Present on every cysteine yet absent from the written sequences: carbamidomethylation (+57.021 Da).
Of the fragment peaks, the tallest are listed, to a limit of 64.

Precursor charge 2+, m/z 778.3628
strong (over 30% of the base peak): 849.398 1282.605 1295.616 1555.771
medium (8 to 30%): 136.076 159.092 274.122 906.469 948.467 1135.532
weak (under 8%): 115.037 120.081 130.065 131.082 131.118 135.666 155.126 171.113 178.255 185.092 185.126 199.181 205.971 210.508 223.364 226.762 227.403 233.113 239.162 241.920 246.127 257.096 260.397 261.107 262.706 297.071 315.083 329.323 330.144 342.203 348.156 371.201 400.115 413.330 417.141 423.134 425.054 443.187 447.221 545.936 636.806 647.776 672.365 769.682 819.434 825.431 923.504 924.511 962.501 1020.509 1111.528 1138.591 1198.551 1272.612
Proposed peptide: LCFDNSFSTISEK[Label:13C(6)15N(2)]
Certainty: 0.99
Bond coverage: 8 of 12
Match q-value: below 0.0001
Source protein: Transmembrane emp24 domain-containing protein 1 (TMED1, Q13445)
Protein's organism: Homo sapiens
Observed mass: 1554.711 Da
Marked peaks:
Imm-F 120.081
y1 155.126
a2 246.127
b2 274.122
y3 371.201
internal CFD 423.134
y6 672.365
y7 819.434
y8 906.469
y9 1020.509
y10 1135.532
y11 1282.605

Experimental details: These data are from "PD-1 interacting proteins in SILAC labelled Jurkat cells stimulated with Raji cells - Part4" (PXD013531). The sample was sourced from Homo sapiens. Sample details: strain: Jurkat T cells with heavy-labelled Raji B cells; material: PD-1-OST affinity-purified complexes from cell lysate; extract: Strep-Tactin affinity purification. Proteolytic enzyme: trypsin. Mass spectrometer used: Orbitrap Fusion Lumos. Peaks come from MaxQuant's processed lists, in which most multiply charged fragments are given as 1+.